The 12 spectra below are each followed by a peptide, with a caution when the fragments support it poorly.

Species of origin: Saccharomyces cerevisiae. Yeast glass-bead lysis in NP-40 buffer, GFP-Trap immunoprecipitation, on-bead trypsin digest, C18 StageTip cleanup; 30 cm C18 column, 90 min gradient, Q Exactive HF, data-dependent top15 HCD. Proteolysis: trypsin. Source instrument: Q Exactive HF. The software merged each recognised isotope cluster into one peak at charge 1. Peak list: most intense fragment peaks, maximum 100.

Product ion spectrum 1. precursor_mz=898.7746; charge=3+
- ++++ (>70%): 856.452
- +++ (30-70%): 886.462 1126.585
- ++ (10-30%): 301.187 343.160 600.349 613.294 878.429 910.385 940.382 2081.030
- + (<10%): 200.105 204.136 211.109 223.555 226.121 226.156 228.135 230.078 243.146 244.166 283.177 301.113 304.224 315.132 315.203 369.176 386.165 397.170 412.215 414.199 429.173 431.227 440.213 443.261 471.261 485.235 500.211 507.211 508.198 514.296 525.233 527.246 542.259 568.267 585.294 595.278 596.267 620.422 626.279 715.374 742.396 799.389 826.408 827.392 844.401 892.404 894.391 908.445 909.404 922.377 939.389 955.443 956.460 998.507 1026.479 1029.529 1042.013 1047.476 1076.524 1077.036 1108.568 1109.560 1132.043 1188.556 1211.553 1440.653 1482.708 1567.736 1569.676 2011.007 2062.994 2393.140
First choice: LNDAQAPKEEDNNKPGKEDGNKPGK picked at isotope +1 (99%)
Theoretical neutral mass: 2692.3052 Da
Observed mass: 2693.302 Da (M+1 peak)
Residues the ladder does not order: L1-N2, P7-E10, N12-K14, G16-K17, G20-K22, G24-K25
Matched peaks: 204.136: y2 | 301.187: y3 | 600.349: y6 | 715.374: y7 | 844.401: y8 | 1029.529: y10 | 1126.585: y11 | 799.389: y15^2 | 2081.030: y19 | 1076.524: y20^2 | 228.135: b2 | 343.160: b3 | 414.199: b4 | 542.259: b5 | 613.294: b6 | 1211.553: b11 | 1567.736: b14 | 1047.476: b19^2 | 2393.140: b22 | 283.177: y3-H2O | 826.408: y8-H2O | 827.392: y8-NH3 | 1108.568: y11-H2O | 1109.560: y11-NH3 | 2062.994: y19-H2O | 1132.043: y21-NH3^2 | 211.109: b2-NH3 | 397.170: b4-NH3 | 525.233: b5-NH3 | 595.278: b6-H2O | 596.267: b6-NH3 | 1188.556: b22-NH3^2 | 301.113: int. NDA | 315.132: int. DAQ | 386.165: int. DAQA | 429.173: int. NDAQ | 527.246: int. PGKED

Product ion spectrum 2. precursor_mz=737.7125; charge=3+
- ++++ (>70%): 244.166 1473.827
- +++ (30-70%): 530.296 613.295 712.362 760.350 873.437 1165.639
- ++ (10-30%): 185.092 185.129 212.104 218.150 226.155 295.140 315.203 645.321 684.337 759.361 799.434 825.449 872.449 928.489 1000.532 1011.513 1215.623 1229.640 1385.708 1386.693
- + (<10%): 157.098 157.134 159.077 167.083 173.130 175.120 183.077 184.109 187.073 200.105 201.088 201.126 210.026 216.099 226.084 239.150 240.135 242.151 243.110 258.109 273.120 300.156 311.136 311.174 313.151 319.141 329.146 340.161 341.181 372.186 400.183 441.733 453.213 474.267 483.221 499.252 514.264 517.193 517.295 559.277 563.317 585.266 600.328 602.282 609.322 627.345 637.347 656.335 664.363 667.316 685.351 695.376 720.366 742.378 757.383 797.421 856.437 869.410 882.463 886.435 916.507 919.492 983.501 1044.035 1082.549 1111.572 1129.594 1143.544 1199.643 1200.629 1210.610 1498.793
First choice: unknown
Observed mass: 2210.116 Da

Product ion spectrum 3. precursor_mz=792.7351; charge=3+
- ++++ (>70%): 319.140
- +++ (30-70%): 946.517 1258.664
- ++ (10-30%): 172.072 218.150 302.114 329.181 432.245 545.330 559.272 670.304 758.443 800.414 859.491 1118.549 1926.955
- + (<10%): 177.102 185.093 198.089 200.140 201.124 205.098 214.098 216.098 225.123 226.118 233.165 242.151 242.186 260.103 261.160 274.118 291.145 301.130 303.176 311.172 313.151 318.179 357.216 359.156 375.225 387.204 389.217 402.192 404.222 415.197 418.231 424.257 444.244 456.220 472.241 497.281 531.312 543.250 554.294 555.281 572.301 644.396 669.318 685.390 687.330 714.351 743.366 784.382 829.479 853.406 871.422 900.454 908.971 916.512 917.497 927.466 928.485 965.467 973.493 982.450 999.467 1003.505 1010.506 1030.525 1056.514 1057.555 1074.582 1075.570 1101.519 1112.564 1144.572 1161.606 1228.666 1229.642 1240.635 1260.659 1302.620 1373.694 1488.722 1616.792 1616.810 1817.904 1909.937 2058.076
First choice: NGFIQSLKDDPSQSTNLLAEAK (75%)
Observed mass: 2375.183 Da
Matched peaks: 218.150: y2 | 418.231: y4 | 531.312: y5 | 644.396: y6 | 758.443: y7 | 859.491: y8 | 946.517: y9 | 1074.582: y10 | 1161.606: y11 | 1258.664: y12 | 1373.694: y13 | 1488.722: y14 | 1616.810: y15 | 908.971: y17^2 | 2058.076: y19 | 172.072: b2 | 319.140: b3 | 1118.549: b10 | 1302.620: b12 | 200.140: y2-H2O | 201.124: y2-NH3 | 329.181: y3-H2O | 1057.555: y10-NH3 | 572.301: y11-H2O^2 | 900.454: y17-NH3^2 | 301.130: b3-H2O | 302.114: b3-NH3 | 415.197: b4-NH3 | 743.366: b7-NH3 | 1101.519: b10-NH3 | 291.145: a3 | 177.102: int. GF-CO | 185.093: int. PS | 198.089: int. QS-H2O | 205.098: int. GF | 216.098: int. QS | 233.165: int. FI-CO | 242.151: int. IQ | 242.186: int. LK | 261.160: int. FI | 313.151: int. PSQ | 357.216: int. LKD | 359.156: int. KDD | 389.217: int. FIQ | 444.244: int. SLKD | 472.241: int. LKDD

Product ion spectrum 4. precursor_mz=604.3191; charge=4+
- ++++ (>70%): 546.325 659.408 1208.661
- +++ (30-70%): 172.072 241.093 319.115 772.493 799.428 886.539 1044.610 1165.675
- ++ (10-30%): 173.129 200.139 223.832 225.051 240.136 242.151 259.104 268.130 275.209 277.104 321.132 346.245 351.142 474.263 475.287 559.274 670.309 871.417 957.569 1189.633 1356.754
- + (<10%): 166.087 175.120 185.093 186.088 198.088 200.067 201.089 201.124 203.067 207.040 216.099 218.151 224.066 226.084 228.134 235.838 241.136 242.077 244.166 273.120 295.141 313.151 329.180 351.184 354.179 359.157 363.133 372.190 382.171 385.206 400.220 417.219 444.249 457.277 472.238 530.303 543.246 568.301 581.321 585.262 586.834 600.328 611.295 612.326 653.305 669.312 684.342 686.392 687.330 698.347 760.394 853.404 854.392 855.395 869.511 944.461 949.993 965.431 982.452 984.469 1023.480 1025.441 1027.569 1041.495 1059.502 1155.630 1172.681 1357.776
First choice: NGSIQSLKDDPSQSANLLAEAKK (75%)
Observed mass: 2413.247 Da
Matched peaks: 275.209: y2 | 346.245: y3 | 475.287: y4 | 546.325: y5 | 659.408: y6 | 772.493: y7 | 886.539: y8 | 957.569: y9 | 1044.610: y10 | 1172.681: y11 | 586.834: y11^2 | 1356.754: y13 | 172.072: b2 | 259.104: b3 | 372.190: b4 | 472.238: b9^2 | 457.277: y4-H2O | 869.511: y8-NH3 | 1027.569: y10-NH3 | 1155.630: y11-NH3 | 241.093: b3-H2O | 242.077: b3-NH3 | 354.179: b4-H2O | 1041.495: b10-NH3 | 173.129: int. SI-CO | 185.093: int. PS | 186.088: int. AN | 198.088: int. QS-H2O | 200.139: int. AK | 201.089: int. AE | 201.124: int. SI | 216.099: int. QS | 228.134: int. NL | 242.151: int. IQ | 273.120: int. SAN | 295.141: int. PSQ-H2O | 313.151: int. PSQ | 329.180: int. SIQ | 359.157: int. KDD | 385.206: int. LAEA | 400.220: int. AEAK | 444.249: int. SLKD | 585.262: int. PSQSAN

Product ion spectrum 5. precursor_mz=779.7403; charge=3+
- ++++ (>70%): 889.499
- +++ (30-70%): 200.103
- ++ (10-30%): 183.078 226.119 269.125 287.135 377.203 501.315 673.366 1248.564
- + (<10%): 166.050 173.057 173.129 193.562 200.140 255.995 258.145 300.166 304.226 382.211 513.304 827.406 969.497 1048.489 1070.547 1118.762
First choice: AQSISTTKDSNDAKPSTVKTEK picked at isotope +1 (60%)
Observed mass: 2336.199 Da (M+1 peak)
Matched peaks: 377.203: y3 | 889.499: y8 | 200.103: b2 | 287.135: b3 | 1248.564: b12 | 258.145: y2-H2O | 183.078: b2-NH3 | 269.125: b3-H2O | 382.211: b4-H2O | 200.140: int. AK | 513.304: int. PSTVK

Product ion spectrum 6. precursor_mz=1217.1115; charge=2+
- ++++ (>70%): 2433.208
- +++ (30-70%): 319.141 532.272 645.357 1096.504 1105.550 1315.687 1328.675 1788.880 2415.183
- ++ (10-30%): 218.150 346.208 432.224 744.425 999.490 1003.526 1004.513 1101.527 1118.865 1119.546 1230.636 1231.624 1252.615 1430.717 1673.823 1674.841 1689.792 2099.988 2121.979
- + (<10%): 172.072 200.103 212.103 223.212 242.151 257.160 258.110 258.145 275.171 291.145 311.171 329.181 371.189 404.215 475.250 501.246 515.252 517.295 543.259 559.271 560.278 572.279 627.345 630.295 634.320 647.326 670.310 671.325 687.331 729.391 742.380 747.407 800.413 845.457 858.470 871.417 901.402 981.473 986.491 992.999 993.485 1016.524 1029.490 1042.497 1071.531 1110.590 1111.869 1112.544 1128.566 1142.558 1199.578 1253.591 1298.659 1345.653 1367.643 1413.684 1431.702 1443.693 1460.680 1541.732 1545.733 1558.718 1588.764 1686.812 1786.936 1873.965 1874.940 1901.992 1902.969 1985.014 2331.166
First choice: NGFIQSLKDDPSQSATVLGEAQK (75%)
Observed mass: 2432.208 Da
Matched peaks: 275.171: y2 | 346.208: y3 | 475.250: y4 | 532.272: y5 | 645.357: y6 | 744.425: y7 | 845.457: y8 | 1315.687: y13 | 1545.733: y15 | 1673.823: y16 | 1786.936: y17 | 1873.965: y18 | 172.072: b2 | 319.141: b3 | 432.224: b4 | 560.278: b5 | 647.326: b6 | 1003.526: b9 | 1430.717: b13 | 1588.764: b15 | 1689.792: b16 | 1788.880: b17 | 1901.992: b18 | 257.160: y2-H2O | 258.145: y2-NH3 | 329.181: y3-NH3 | 515.252: y5-NH3 | 627.345: y6-H2O | 1298.659: y13-NH3 | 1985.014: y19-NH3 | 992.999: y19-NH3^2 | 543.259: b5-NH3 | 630.295: b6-NH3 | 742.380: b7-H2O | 986.491: b9-NH3 | 1101.527: b10-NH3 | 1413.684: b13-NH3 | 1071.531: b21-NH3^2 | 291.145: a3 | 200.103: int. AQ | 242.151: int. IQ | 258.110: int. GEA

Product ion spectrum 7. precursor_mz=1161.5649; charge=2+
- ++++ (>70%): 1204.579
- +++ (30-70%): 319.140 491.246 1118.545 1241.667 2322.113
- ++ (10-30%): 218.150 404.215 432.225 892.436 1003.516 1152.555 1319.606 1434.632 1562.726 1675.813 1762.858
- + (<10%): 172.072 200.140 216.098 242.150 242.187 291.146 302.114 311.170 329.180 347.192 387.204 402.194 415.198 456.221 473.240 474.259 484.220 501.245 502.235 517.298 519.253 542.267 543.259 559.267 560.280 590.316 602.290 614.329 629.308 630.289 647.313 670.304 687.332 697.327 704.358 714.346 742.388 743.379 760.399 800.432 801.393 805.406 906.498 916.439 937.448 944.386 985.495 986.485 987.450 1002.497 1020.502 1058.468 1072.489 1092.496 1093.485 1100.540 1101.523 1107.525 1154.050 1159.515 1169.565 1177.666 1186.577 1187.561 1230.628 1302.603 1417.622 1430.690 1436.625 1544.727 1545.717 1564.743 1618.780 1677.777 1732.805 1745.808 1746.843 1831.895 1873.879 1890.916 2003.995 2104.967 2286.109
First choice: NGFIQSLKDDPSQSTNVSGEAK (75%)
Observed mass: 2321.115 Da
Matched peaks: 218.150: y2 | 347.192: y3 | 404.215: y4 | 491.246: y5 | 590.316: y6 | 704.358: y7 | 805.406: y8 | 892.436: y9 | 1020.502: y10 | 1107.525: y11 | 1204.579: y12 | 1319.606: y13 | 1434.632: y14 | 1562.726: y15 | 1675.813: y16 | 1762.858: y17 | 1890.916: y18 | 2003.995: y19 | 1002.497: y19^2 | 172.072: b2 | 319.140: b3 | 432.225: b4 | 560.280: b5 | 647.313: b6 | 760.399: b7 | 1003.516: b9 | 1118.545: b10 | 1430.690: b13 | 1618.780: b15 | 1732.805: b16 | 1831.895: b17 | 916.439: b17^2 | 2104.967: b20 | 200.140: y2-H2O | 329.180: y3-H2O | 473.240: y5-H2O | 687.332: y7-NH3 | 1186.577: y12-H2O | 1187.561: y12-NH3 | 1417.622: y14-NH3 | 1544.727: y15-H2O | 1545.717: y15-NH3 | 1745.808: y17-NH3 | 1873.879: y18-NH3 | 937.448: y18-NH3^2 | 302.114: b3-NH3 | 415.198: b4-NH3 | 542.267: b5-H2O | 543.259: b5-NH3 | 629.308: b6-H2O | 630.289: b6-NH3 | 742.388: b7-H2O | 743.379: b7-NH3 | 986.485: b9-NH3 | 1100.540: b10-H2O | 1101.523: b10-NH3 | 291.146: a3 | 1152.555: precursor-H2O^2 | 2322.113: precursor | 216.098: int. QS | 242.150: int. IQ | 242.187: int. LK

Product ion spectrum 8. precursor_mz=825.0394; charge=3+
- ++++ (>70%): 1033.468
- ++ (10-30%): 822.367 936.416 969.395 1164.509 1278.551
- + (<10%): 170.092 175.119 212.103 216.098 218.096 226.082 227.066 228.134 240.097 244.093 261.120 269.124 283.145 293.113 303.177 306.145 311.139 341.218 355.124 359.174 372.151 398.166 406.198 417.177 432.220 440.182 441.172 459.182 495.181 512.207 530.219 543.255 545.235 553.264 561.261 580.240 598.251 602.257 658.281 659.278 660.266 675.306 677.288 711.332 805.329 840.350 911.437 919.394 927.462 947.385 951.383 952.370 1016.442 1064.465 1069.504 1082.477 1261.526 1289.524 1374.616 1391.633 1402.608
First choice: DQQSAFYEILNMPNFNEEQR (75%)
Observed mass: 2472.096 Da
Matched peaks: 175.119: y1 | 303.177: y2 | 432.220: y3 | 561.261: y4 | 675.306: y5 | 822.367: y6 | 936.416: y7 | 1033.468: y8 | 1164.509: y9 | 1278.551: y10 | 1391.633: y11 | 244.093: b2 | 372.151: b3 | 459.182: b4 | 530.219: b5 | 677.288: b6 | 840.350: b7 | 969.395: b8 | 1082.477: b9 | 543.255: y4-H2O | 658.281: y5-NH3 | 919.394: y7-NH3 | 1016.442: y8-NH3 | 1261.526: y10-NH3 | 1374.616: y11-NH3 | 226.082: b2-H2O | 227.066: b2-NH3 | 355.124: b3-NH3 | 441.172: b4-H2O | 512.207: b5-H2O | 659.278: b6-H2O | 660.266: b6-NH3 | 951.383: b8-H2O | 952.370: b8-NH3 | 1064.465: b9-H2O | 216.098: a2 | 212.103: int. PN | 228.134: int. LN | 283.145: int. FY-CO | 293.113: int. YE | 306.145: int. SAF | 311.139: int. FY | 341.218: int. ILN | 359.174: int. LNM | 406.198: int. YEI | 440.182: int. FYE | 553.264: int. FYEI | 602.257: int. PNFNE

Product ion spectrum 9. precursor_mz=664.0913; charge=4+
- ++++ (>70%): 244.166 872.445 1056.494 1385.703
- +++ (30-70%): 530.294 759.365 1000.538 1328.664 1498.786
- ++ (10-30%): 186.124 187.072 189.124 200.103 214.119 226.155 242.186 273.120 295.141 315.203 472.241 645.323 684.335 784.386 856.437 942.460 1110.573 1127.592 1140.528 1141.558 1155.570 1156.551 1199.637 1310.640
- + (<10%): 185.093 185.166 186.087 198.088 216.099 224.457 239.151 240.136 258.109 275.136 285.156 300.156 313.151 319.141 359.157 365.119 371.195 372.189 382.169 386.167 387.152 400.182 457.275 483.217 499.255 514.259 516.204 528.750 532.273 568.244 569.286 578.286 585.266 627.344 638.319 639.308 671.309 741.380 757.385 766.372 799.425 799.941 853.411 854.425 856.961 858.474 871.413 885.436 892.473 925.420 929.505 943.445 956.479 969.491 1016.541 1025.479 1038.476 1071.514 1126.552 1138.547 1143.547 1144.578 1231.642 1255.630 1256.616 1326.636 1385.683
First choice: no peptide assigned
Observed mass: 2652.336 Da

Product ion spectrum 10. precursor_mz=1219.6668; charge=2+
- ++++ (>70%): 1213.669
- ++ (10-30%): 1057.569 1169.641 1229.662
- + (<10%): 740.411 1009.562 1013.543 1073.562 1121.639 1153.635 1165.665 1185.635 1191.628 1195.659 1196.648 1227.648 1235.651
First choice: no reliable match
Observed mass: 2437.319 Da

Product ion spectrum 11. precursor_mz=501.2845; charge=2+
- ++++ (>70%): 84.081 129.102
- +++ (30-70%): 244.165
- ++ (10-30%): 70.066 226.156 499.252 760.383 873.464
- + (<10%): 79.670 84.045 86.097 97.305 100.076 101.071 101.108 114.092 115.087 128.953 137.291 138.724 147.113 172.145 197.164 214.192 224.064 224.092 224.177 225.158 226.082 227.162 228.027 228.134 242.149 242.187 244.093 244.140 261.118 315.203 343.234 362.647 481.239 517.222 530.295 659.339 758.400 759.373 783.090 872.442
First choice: KLTESQAPK (75%)
Observed mass: 1000.554 Da
Matched peaks: 147.113: y1 | 244.165: y2 | 315.203: y3 | 530.295: y5 | 659.339: y6 | 760.383: y7 | 873.464: y8 | 242.187: b2 | 343.234: b3 | 758.400: b7 | 129.102: y1-H2O | 226.156: y2-H2O | 224.177: b2-H2O | 225.158: b2-NH3 | 101.108: a1 | 214.192: a2 | 70.066: imm(P) | 84.045: imm(E-H2O) | 84.081: imm(K-NH3) | 86.097: imm(L/I) | 101.071: imm(Q)

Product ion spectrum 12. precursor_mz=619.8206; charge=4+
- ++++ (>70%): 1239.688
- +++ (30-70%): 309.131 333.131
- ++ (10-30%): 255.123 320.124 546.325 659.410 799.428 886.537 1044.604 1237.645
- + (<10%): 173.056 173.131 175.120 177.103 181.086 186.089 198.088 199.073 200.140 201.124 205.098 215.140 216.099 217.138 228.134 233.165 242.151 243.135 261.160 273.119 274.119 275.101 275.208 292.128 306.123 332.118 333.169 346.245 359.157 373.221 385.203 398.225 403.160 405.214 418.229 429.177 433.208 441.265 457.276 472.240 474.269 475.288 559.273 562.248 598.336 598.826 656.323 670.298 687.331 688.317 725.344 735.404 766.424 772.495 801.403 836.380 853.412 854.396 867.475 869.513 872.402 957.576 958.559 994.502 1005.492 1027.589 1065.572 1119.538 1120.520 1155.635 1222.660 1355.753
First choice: N[Deamidated]GFIQ[Deamidated]SLKDDPSQSANLLAEAKK (95%)
Theoretical neutral mass: 2475.2493 Da
Observed mass: 2475.253 Da
Residues the ladder does not order: N1-G2, S6-D9, P11-Q13
Matched peaks: 275.208: y2 | 346.245: y3 | 475.288: y4 | 546.325: y5 | 659.410: y6 | 772.495: y7 | 886.537: y8 | 957.576: y9 | 1044.604: y10 | 173.056: b2 | 320.124: b3 | 433.208: b4 | 562.248: b5 | 1005.492: b9 | 1120.520: b10 | 457.276: y4-H2O | 869.513: y8-NH3 | 1027.589: y10-NH3 | 1155.635: y11-NH3 | 292.128: a3 | 405.214: a4 | 273.119: int. SAN | 359.157: int. KDD | 472.240: int. LKDD